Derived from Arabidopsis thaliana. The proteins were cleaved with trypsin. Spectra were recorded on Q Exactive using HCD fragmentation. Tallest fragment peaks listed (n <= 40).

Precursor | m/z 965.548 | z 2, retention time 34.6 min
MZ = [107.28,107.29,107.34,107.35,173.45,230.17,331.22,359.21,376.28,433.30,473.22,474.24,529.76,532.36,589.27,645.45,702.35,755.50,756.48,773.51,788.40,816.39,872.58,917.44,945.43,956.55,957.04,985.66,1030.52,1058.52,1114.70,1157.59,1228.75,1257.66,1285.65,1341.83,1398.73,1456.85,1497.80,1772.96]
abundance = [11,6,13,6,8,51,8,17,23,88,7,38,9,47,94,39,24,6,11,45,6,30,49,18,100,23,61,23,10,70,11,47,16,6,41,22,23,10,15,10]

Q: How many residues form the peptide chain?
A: A total of 13 residues.

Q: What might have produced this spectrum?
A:
1. [TMT6plex]-EDDLNEIVQLVGK[TMT6plex] (99%)

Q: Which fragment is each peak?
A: y1 +K[TMT6plex] at 376.28; y2 +G at 433.30; y3 +V at 532.36; y4 +L at 645.45; y5 +Q at 773.51; y6 +V at 872.58; y7 +I at 985.66; y8 +E at 1114.70; y9 +N at 1228.75; y10 +L at 1341.83; y11 +D at 1456.85; b1 +[TMT6plex]-E at 359.21; b2 +D at 474.24; b3 +D at 589.27; b4 +L at 702.35; b5 +N at 816.39; b6 +E at 945.43; b7 +I at 1058.52; b8 +V at 1157.59; b9 +Q at 1285.65; b10 +L at 1398.73; b11 +V at 1497.80; y5-NH3 at 756.48; a1 at 331.22; a5 at 788.40; a6 at 917.44; a7 at 1030.52; a9 at 1257.66; p-H2O^2+ at 956.55; p-NH3^2+ at 957.04; whole tag at 230.17